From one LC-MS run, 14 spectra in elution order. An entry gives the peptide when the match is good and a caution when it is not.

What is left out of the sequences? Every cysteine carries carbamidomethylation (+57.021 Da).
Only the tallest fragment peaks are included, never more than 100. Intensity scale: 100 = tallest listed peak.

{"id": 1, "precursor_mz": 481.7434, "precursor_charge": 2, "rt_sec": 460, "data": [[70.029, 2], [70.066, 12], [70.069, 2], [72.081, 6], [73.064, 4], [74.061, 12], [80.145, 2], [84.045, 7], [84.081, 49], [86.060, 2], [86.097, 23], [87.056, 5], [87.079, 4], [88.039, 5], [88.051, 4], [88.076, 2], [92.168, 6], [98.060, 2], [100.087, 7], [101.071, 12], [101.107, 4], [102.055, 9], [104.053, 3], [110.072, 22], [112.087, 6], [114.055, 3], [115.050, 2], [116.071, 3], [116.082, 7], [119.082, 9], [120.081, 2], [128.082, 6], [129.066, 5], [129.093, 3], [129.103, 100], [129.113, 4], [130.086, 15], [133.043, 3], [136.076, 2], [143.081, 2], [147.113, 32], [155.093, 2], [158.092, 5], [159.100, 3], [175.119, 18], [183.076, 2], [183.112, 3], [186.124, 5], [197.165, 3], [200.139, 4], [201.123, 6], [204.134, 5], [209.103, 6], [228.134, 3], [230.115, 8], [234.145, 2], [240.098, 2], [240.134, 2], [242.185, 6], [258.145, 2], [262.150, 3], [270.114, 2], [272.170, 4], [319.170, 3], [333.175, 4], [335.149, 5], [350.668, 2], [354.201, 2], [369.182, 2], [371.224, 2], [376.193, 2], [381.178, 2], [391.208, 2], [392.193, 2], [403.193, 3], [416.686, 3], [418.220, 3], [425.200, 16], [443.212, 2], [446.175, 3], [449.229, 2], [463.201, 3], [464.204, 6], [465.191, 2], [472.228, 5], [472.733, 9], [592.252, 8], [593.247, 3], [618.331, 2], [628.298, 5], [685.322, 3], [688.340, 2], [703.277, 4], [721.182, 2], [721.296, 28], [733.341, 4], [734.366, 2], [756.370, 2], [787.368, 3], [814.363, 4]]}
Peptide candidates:
  LKEQECR, probability 55%
  none of these, probability 45%
Neutral mass: 961.472 Da
Peak labels:
m/z 84.045: immonium E-H2O
m/z 84.081: immonium K-NH3
m/z 86.097: immonium L/I
m/z 101.071: immonium Q
m/z 101.107: immonium K
m/z 102.055: immonium E
m/z 112.087: immonium R-NH3
m/z 129.113: immonium R
m/z 133.043: immonium C(cam)
m/z 158.092: y1-NH3
m/z 175.119: y1
m/z 242.185: b2
m/z 335.149: y2
m/z 354.201: b3-NH3
m/z 371.224: b3
m/z 416.686: y6-NH3++
m/z 425.200: y6++
m/z 446.175: y3-H2O
m/z 472.733: precursor-H2O++
m/z 592.252: y4
m/z 703.277: y5-H2O
m/z 721.296: y5

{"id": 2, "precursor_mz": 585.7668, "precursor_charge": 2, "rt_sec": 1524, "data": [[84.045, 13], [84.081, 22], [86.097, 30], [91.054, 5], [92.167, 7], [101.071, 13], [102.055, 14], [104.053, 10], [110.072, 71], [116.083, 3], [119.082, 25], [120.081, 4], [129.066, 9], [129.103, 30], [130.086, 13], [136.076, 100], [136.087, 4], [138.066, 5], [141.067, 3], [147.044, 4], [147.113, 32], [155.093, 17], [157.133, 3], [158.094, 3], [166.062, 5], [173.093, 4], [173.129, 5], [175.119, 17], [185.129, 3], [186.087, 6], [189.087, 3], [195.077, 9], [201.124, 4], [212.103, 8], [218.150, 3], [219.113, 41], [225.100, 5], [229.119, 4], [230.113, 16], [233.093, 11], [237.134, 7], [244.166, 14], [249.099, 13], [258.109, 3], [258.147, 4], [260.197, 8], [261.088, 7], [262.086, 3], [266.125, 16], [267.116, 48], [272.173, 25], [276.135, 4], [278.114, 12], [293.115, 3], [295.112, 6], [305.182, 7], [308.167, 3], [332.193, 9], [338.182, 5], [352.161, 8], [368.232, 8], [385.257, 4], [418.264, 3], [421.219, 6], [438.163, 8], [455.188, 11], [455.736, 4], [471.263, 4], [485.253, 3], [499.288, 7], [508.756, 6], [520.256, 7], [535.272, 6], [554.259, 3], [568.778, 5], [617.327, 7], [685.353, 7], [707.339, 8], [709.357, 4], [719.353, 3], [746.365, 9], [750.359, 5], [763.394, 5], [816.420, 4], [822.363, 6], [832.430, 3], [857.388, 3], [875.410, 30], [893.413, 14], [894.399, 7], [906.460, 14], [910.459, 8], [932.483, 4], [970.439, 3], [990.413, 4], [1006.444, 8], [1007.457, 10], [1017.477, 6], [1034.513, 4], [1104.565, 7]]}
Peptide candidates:
  YNADCELSAK, probability 99%
Precursor mass error: +14.3 ppm | Species: Mus musculus | Neutral mass: 1169.519 Da
Peak labels:
m/z 84.045: immonium E-H2O
m/z 84.081: immonium K-NH3
m/z 86.097: immonium L/I
m/z 102.055: immonium E
m/z 129.103: y1-H2O
m/z 130.086: y1-NH3
m/z 136.076: immonium Y
m/z 147.113: y1
m/z 201.124: y2-NH3
m/z 218.150: y2
m/z 261.088: b2-NH3
m/z 278.114: b2
m/z 305.182: y3
m/z 418.264: y4
m/z 707.339: y6
m/z 822.363: y7
m/z 990.413: y9-NH3
Looks chimeric with: TQPVHSPPPQGEPSAPK, charge 3, m/z 585.30; its peaks: b2 230.113, y2 244.166, y5 499.288, y7 685.353, y9 910.459, y11 1104.565

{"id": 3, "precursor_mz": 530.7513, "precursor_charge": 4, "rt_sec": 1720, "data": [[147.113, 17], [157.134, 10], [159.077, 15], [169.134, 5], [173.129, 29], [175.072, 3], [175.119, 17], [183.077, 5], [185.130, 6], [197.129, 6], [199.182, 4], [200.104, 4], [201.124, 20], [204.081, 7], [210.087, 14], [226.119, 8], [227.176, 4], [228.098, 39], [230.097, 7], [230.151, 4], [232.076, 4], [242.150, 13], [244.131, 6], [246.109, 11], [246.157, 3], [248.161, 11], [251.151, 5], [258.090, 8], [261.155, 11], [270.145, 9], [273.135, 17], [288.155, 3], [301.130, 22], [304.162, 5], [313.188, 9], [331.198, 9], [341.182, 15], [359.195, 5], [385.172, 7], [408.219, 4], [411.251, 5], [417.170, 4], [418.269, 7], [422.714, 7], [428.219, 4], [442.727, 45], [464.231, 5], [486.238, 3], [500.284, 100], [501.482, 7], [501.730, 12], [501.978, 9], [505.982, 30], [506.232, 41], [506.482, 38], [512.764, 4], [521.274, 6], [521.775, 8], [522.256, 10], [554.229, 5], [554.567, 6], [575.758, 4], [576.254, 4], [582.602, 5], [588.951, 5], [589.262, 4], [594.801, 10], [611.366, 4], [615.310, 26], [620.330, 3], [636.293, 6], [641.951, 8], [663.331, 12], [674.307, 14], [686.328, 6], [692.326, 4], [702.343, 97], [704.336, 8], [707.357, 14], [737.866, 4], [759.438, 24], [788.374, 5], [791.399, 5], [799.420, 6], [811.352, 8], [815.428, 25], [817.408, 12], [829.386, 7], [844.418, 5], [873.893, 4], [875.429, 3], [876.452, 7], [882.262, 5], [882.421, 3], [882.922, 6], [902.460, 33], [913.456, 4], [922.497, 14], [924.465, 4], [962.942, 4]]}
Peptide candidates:
  VPCSTSYHSSGLHSSDGITK, probability 90%
Precursor mass error: +5.7 ppm | Species: Mus musculus | Neutral mass: 2118.976 Da
Peak labels:
m/z 147.113: y1
m/z 169.134: a2
m/z 197.129: b2
m/z 201.124: y4-NH3++
m/z 230.151: y2-H2O
m/z 248.161: y2
m/z 418.269: y4
m/z 422.714: y8++
m/z 505.982: y19++++
m/z 506.232: y19++++ 13C
m/z 506.482: y19++++ 13C2
m/z 594.801: y12++
m/z 620.330: y6
m/z 641.951: y18+++
m/z 663.331: y13++
m/z 674.307: y19+++
m/z 707.357: y7
m/z 788.374: y15++
m/z 844.418: y8
m/z 873.893: y17-NH3++
m/z 882.421: y17++
m/z 882.922: y17++ 13C

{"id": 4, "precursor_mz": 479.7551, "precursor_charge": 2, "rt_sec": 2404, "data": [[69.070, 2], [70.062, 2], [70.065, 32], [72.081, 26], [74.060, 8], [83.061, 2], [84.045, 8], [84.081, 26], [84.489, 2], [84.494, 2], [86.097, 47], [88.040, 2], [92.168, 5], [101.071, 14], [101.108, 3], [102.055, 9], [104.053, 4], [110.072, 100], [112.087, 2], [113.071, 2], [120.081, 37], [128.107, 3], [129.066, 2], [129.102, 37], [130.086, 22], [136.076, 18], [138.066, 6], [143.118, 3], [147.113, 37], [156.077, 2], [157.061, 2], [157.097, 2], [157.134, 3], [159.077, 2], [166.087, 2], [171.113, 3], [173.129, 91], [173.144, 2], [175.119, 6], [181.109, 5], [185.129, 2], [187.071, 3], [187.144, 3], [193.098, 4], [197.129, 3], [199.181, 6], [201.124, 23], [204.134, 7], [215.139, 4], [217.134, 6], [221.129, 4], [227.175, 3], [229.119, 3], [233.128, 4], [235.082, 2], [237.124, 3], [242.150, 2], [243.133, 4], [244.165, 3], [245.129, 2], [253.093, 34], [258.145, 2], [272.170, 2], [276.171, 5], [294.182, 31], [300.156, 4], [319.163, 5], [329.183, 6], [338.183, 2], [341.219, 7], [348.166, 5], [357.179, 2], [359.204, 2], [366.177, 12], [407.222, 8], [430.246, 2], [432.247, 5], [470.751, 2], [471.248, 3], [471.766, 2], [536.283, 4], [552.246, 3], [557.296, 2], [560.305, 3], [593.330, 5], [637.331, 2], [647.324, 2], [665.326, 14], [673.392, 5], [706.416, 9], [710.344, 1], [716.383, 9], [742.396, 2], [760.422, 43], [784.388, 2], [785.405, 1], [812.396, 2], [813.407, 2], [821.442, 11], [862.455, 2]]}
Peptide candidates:
  HDIIGEFK, probability 99%
Precursor mass error: +3.8 ppm | Species: Mus musculus | Neutral mass: 957.496 Da
Peak labels:
m/z 84.045: immonium E-H2O
m/z 84.081: immonium K-NH3
m/z 86.097: immonium L/I
m/z 88.040: immonium D
m/z 101.108: immonium K
m/z 102.055: immonium E
m/z 110.072: immonium H
m/z 120.081: immonium F
m/z 129.102: y1-H2O
m/z 130.086: y1-NH3
m/z 143.118: int(IG-CO)
m/z 147.113: y1
m/z 159.077: int(GE-CO)
m/z 171.113: int(IG)
m/z 187.071: int(GE)
m/z 199.181: int(II-CO)
m/z 201.124: int(DI-CO)
m/z 227.175: int(II)
m/z 229.119: int(DI)
m/z 235.082: b2-H2O
m/z 253.093: b2
m/z 276.171: y2-H2O
m/z 294.182: y2
m/z 300.156: int(IGE)
m/z 338.183: a3
m/z 348.166: b3-H2O
m/z 366.177: b3
m/z 470.751: precursor-H2O++
m/z 471.248: precursor-H2O++ 13C
m/z 536.283: b5
m/z 593.330: y5
m/z 637.331: a6
m/z 665.326: b6
m/z 706.416: y6
m/z 812.396: b7
m/z 821.442: y7

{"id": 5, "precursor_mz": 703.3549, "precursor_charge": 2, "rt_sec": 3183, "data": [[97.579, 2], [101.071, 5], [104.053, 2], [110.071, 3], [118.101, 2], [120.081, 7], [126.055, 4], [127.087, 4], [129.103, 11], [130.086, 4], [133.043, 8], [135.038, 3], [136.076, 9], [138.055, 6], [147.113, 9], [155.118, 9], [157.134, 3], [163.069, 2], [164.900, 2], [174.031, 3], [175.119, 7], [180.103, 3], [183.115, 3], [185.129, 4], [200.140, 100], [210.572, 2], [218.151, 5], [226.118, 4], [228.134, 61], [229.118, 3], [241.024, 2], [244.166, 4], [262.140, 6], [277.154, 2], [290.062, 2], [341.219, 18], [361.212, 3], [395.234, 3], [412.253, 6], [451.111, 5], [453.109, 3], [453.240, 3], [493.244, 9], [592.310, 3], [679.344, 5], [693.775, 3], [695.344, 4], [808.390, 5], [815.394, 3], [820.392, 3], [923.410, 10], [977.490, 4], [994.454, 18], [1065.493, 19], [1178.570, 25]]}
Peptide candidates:
  NLIAIGFNWDDK, probability 90%
Precursor mass error: -6.1 ppm | Species: Mus musculus | Neutral mass: 1404.695 Da
Peak labels:
m/z 120.081: immonium F
m/z 129.103: y1-H2O
m/z 130.086: y1-NH3
m/z 147.113: y1
m/z 157.134: int(IA-CO)
m/z 185.129: int(IA)
m/z 200.140: a2
m/z 228.134: b2
m/z 262.140: y2
m/z 341.219: b3
m/z 395.234: b4-NH3
m/z 412.253: b4
m/z 994.454: y8
m/z 1065.493: y9
m/z 1178.570: y10

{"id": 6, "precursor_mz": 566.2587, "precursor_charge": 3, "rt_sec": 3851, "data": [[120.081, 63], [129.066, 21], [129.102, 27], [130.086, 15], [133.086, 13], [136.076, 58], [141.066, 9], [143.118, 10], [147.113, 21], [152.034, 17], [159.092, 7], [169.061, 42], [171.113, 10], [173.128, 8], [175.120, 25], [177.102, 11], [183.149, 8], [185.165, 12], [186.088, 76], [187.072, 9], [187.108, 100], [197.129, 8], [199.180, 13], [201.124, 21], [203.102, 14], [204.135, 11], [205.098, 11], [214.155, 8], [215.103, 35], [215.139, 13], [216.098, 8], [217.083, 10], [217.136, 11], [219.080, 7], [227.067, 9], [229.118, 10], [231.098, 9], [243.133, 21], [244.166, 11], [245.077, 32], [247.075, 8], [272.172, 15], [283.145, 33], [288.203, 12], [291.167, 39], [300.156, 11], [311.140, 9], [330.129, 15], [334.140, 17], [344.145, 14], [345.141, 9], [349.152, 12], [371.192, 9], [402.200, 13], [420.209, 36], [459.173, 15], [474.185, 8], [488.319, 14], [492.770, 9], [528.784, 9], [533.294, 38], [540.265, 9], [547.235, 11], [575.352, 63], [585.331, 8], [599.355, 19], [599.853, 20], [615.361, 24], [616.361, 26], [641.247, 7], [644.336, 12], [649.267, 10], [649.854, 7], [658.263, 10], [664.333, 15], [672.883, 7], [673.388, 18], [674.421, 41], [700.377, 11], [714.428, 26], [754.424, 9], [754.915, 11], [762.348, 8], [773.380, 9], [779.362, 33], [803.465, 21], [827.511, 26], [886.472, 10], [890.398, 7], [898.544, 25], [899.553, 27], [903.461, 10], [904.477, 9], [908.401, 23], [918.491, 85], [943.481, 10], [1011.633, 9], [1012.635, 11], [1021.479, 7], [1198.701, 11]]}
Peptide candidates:
  TTTNEELEDMLESGK, probability 99%
Precursor mass error: +2.0 ppm | Species: Mus musculus | Neutral mass: 1695.754 Da
Peak labels:
m/z 129.102: y1-H2O
m/z 130.086: y1-NH3
m/z 147.113: y1
m/z 187.108: y2-NH3
m/z 203.102: b2
m/z 204.135: y2
m/z 291.167: y3
m/z 345.141: int(TNE)
m/z 402.200: y4-H2O
m/z 420.209: y4
m/z 474.185: int(TNEE)
m/z 533.294: y5
m/z 547.235: b5
m/z 658.263: b6-H2O
m/z 664.333: y6
m/z 779.362: y7
m/z 890.398: y8-H2O
m/z 908.401: y8
m/z 1021.479: y9
Looks chimeric with: DVDEVSSLLR, charge 2, m/z 566.80; its peaks: y1 175.120, b2 215.103, y2 288.203, b3 330.129, b4 459.173, y4 488.319, y5 575.352, y6 674.421, y7 803.465, y8 918.491

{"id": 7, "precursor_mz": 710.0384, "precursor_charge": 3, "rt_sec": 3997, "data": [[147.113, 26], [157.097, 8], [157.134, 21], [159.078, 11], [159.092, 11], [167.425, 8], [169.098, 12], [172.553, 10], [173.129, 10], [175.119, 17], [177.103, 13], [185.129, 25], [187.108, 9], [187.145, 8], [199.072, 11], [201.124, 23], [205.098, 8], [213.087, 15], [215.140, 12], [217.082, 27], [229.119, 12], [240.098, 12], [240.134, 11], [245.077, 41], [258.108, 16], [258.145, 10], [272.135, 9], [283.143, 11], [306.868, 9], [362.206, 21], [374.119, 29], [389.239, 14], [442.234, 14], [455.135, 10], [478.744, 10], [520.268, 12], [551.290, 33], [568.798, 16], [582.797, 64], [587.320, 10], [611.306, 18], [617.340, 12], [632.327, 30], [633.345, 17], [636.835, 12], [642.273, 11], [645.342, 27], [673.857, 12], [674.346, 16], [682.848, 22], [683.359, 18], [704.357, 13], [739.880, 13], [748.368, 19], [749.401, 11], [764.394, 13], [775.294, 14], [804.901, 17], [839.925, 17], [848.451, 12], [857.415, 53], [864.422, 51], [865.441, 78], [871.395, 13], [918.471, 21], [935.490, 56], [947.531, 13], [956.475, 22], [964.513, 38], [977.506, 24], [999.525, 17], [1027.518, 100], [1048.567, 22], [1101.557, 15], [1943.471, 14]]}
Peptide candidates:
  RDYPLPDVAHVTMLSASQK, probability 99%
Precursor mass error: +7.1 ppm | Species: Mus musculus | Neutral mass: 2127.093 Da
Peak labels:
m/z 147.113: y1
m/z 159.078: int(SA)
m/z 173.129: int(VT-CO)
m/z 201.124: int(VT)
m/z 213.087: int(PD)
m/z 258.145: y2-NH3
m/z 272.135: b2
m/z 362.206: y3
m/z 478.744: b8++
m/z 520.268: y5
m/z 551.290: y10++
m/z 582.797: b10++
m/z 617.340: a5
m/z 632.327: b11++
m/z 633.345: y6
m/z 645.342: b5
m/z 673.857: b12-H2O++
m/z 674.346: b12-NH3++
m/z 682.848: b12++
m/z 704.357: precursor-NH3+++
m/z 748.368: b13++
m/z 764.394: y7
m/z 804.901: b14++
m/z 839.925: b15-NH3++
m/z 857.415: b7
m/z 865.441: y8
m/z 918.471: b17-H2O++
m/z 956.475: b8
m/z 964.513: y9
m/z 977.506: y18-H2O++
m/z 999.525: a9
m/z 1027.518: b9
m/z 1101.557: y10

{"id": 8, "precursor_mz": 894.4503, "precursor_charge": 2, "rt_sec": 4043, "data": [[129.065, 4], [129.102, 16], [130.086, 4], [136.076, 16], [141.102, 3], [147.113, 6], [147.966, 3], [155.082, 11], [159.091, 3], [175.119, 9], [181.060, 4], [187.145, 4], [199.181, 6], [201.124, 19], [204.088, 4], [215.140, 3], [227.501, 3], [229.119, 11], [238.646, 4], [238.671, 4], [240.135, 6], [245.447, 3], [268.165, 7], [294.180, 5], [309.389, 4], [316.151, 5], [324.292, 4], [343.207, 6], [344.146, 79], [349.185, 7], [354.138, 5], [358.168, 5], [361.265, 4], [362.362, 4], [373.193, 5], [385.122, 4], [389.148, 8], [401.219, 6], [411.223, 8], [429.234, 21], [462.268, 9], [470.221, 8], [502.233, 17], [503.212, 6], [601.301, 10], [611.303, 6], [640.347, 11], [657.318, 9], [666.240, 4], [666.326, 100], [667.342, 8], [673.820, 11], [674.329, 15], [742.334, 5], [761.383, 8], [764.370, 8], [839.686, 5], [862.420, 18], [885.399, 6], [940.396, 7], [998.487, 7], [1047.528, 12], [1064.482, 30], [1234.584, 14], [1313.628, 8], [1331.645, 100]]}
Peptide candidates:
  IDDIPGLSDTSPDLSSR, probability 90%
Precursor mass error: +15.4 ppm | Neutral mass: 1786.886 Da
Peak labels:
m/z 155.082: int(PG)
m/z 175.119: y1
m/z 201.124: a2
m/z 229.119: b2
m/z 268.165: int(IPG)
m/z 316.151: a3
m/z 344.146: b3
m/z 349.185: y3
m/z 462.268: y4
m/z 470.221: int(PGLSD)
m/z 611.303: b6
m/z 657.318: y6-NH3
m/z 666.326: y13++
m/z 761.383: y7
m/z 862.420: y8
m/z 1064.482: y10
m/z 1234.584: y12
m/z 1313.628: y13-H2O
m/z 1331.645: y13

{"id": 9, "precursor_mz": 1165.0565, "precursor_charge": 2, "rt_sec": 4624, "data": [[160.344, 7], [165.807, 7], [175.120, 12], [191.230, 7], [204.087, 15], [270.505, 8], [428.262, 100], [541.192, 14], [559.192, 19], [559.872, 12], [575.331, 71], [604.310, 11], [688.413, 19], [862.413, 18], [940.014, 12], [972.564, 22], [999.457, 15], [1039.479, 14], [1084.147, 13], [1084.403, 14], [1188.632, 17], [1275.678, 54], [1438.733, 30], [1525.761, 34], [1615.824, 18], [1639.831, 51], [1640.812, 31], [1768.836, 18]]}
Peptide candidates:
  ESTDGSINSYSSEGNLIFPGVR, probability 90%
Precursor mass error: +4.9 ppm | Species: Mus musculus | Neutral mass: 2328.098 Da
Peak labels:
m/z 175.120: y1
m/z 428.262: y4
m/z 559.192: b6-H2O
m/z 575.331: y5
m/z 688.413: y6
m/z 972.564: y9
m/z 1188.632: y11
m/z 1275.678: y12
m/z 1438.733: y13
m/z 1525.761: y14
m/z 1639.831: y15

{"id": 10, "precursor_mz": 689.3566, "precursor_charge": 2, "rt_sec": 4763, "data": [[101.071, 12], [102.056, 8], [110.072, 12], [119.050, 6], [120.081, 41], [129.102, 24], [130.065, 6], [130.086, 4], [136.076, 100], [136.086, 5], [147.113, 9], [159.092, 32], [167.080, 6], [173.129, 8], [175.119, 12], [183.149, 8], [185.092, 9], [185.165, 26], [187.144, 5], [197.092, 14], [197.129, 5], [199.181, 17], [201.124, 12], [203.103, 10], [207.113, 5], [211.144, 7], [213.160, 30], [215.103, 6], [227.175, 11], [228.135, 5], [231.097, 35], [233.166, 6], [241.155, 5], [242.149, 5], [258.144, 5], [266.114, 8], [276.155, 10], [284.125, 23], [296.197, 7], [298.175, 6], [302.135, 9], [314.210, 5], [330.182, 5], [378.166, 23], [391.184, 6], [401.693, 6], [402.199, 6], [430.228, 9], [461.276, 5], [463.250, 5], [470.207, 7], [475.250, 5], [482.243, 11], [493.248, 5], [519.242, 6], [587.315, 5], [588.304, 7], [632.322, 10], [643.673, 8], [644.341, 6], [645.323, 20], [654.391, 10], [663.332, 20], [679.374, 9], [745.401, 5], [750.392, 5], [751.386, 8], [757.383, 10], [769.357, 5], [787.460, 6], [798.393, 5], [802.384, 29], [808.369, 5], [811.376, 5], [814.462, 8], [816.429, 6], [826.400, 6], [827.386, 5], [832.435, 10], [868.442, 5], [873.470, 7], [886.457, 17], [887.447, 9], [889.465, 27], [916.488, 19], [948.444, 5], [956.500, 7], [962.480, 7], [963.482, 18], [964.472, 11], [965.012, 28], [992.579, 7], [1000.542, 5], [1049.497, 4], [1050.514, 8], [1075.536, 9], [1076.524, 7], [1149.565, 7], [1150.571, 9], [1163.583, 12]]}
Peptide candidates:
  TEFWLISAPGEK, probability 99%
Precursor mass error: +0.7 ppm | Species: Mus musculus | Neutral mass: 1376.699 Da
Peak labels:
m/z 102.056: immonium E
m/z 120.081: immonium F
m/z 129.102: y1-H2O
m/z 130.086: y1-NH3
m/z 147.113: y1
m/z 159.092: immonium W
m/z 203.103: a2
m/z 231.097: b2
m/z 258.144: y2-H2O
m/z 276.155: y2
m/z 378.166: b3
m/z 430.228: y4
m/z 588.304: y6
m/z 814.462: y8
m/z 1000.542: y9

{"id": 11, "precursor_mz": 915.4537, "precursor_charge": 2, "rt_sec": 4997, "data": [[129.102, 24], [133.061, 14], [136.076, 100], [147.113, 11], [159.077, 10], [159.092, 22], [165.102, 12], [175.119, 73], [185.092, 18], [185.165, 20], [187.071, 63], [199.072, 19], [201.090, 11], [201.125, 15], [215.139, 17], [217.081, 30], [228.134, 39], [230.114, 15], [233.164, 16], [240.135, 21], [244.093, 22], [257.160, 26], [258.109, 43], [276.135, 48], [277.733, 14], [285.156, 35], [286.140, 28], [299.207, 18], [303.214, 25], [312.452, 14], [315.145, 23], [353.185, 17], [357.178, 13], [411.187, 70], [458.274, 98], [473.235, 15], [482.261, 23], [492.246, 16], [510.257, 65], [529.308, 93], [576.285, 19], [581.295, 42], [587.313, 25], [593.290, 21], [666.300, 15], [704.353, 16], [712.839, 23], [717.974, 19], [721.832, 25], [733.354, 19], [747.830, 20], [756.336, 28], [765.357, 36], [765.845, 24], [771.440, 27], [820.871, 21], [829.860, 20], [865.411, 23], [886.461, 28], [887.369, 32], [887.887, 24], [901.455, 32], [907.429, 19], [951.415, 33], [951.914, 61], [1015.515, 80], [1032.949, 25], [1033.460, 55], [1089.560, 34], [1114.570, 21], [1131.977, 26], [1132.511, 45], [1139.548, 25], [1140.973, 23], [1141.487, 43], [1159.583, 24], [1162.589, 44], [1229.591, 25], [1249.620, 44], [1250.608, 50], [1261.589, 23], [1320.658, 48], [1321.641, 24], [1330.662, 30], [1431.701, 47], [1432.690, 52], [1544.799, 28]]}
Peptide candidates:
  (pyro)-QLGEVASFGGSNIEPSVR, probability 90%
Precursor mass error: -1.5 ppm | Species: Mus musculus | Neutral mass: 1828.893 Da
Peak labels:
m/z 175.119: y1
m/z 257.160: y2-NH3
m/z 286.140: int(GEV)
m/z 357.178: int(NIE)
m/z 411.187: b4
m/z 458.274: y4
m/z 482.261: a5
m/z 492.246: b5-H2O
m/z 510.257: b5
m/z 581.295: b6
m/z 587.313: y5
m/z 1015.515: y10
m/z 1162.589: y11
m/z 1249.620: y12
m/z 1320.658: y13

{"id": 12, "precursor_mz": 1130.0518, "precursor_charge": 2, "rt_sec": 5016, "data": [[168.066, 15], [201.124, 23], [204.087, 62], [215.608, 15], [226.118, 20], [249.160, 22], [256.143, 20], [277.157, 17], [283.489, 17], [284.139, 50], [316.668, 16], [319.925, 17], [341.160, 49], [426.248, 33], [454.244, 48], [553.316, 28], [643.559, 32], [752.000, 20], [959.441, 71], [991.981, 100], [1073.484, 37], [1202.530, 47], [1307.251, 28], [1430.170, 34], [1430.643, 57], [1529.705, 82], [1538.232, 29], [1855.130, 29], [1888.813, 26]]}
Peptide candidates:
  LYPWGIVEVENPGHCDFVK, probability 90%
Precursor mass error: +2.7 ppm | Species: Mus musculus | Neutral mass: 2258.089 Da
Peak labels:
m/z 249.160: a2
m/z 256.143: int(PW-CO)
m/z 277.157: b2
m/z 284.139: int(PW)
m/z 341.160: int(PWG)
m/z 454.244: int(PWGI)
m/z 553.316: int(PWGIV)
m/z 959.441: y8
m/z 991.981: y17++
m/z 1073.484: y9
m/z 1202.530: y10
m/z 1430.643: y12
m/z 1529.705: y13

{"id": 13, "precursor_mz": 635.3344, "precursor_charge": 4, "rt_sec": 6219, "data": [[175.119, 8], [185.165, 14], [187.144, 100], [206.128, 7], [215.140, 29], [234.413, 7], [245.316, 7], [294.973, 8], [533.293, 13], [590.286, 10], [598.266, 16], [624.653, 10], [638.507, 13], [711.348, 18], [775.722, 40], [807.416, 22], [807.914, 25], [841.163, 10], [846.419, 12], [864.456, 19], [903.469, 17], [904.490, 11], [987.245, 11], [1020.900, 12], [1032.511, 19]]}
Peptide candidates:
  TLLTDMHLPSFHLEDALASIGEK, probability 60%
  none of these, probability 40%
Neutral mass: 2537.308 Da
Peak labels:
m/z 187.144: a2
m/z 215.140: b2
m/z 533.293: y5
m/z 711.348: int(PSFHLE)
m/z 807.416: y15++
m/z 807.914: y15++ 13C
m/z 903.469: y9
m/z 1032.511: y10

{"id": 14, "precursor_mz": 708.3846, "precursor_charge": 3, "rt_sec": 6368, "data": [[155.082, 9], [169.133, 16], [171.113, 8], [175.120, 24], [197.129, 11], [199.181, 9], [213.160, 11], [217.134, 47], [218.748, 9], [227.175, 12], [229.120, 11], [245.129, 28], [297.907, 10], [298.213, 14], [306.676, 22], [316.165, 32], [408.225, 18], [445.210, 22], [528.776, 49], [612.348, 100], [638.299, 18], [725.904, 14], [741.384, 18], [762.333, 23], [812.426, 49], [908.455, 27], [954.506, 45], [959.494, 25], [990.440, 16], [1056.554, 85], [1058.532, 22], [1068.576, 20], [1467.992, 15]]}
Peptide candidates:
  APGGPVSAFLGIPFAEPPVGSR, probability 90%
Precursor mass error: +5.1 ppm | Species: Mus musculus | Neutral mass: 2122.132 Da
Peak labels:
m/z 155.082: int(PG)
m/z 169.133: int(PV-CO)
m/z 171.113: int(LG)
m/z 175.120: y1
m/z 197.129: int(PV)
m/z 217.134: int(PF-CO)
m/z 245.129: int(PF)
m/z 306.676: y6++
m/z 316.165: int(PFA)
m/z 408.225: int(PGGPV)
m/z 445.210: int(PFAE)
m/z 528.776: y10++
m/z 612.348: y6
m/z 741.384: y7
m/z 812.426: y8
m/z 954.506: b11
m/z 959.494: y9
m/z 1056.554: y10

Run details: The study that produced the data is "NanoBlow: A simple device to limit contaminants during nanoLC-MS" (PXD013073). Sample from Mus musculus. The sample: material: brain tryptic digest; dose: 100 ng peptide injected. The proteins underwent trypsin digestion. Spectra were recorded on Q Exactive using HCD fragmentation.